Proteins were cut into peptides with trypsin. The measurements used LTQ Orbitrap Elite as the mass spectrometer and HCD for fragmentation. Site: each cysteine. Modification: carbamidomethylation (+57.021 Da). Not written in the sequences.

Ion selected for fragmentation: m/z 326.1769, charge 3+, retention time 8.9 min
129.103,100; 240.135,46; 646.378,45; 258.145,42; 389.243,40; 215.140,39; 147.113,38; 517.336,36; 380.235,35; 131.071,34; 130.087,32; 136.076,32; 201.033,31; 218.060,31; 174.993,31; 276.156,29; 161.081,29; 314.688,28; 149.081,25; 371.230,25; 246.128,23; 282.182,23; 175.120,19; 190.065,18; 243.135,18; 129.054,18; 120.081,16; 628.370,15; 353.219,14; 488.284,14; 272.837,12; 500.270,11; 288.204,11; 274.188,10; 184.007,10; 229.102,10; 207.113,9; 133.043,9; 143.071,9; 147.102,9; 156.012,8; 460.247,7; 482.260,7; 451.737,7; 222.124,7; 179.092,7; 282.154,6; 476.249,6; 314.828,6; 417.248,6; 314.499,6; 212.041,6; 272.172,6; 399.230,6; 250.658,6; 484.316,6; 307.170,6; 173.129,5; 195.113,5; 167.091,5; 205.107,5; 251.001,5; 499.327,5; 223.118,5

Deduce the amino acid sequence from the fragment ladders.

The precursor at m/z 326.1769 with charge 3+ has a neutral mass of 975.509 Da.

y-ion ladder, read starting at the C-terminus, from H2O plus a proton (19.018):
y1 147.113: +128.095 = K
y2 276.156: +129.043 = E
y3 389.243: +113.087 = L/I
y4 517.336: +128.093 = K
y5 646.378: +129.042 = E
Gap from the last y ion to MH+: 330.14 = an unread stretch

Sequence with mass gaps: {330.14}EKLEK. L = Leu or Ile.

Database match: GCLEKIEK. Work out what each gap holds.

Gap 330.14 -> GC(cam)L (330.136)
Its calculated mass is 975.506 Da, and the precursor gives 975.509.

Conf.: 99%
Explained peaks:
m/z 129.103: y1-H2O
m/z 130.087: y1-NH3
m/z 133.043: Imm-C(cam)
m/z 147.113: y1
m/z 190.065: a2
m/z 218.060: b2
m/z 250.658: y4-NH3++
m/z 258.145: y2-H2O
m/z 276.156: y2
m/z 307.170: y7+++
m/z 314.688: y5-H2O++
m/z 371.230: y3-H2O
m/z 380.235: y6++
m/z 389.243: y3
m/z 451.737: y7-NH3++
m/z 460.247: y7++
m/z 484.316: internal LEKI
m/z 499.327: y4-H2O
m/z 500.270: internal EKIE
m/z 517.336: y4
m/z 628.370: y5-H2O
m/z 646.378: y5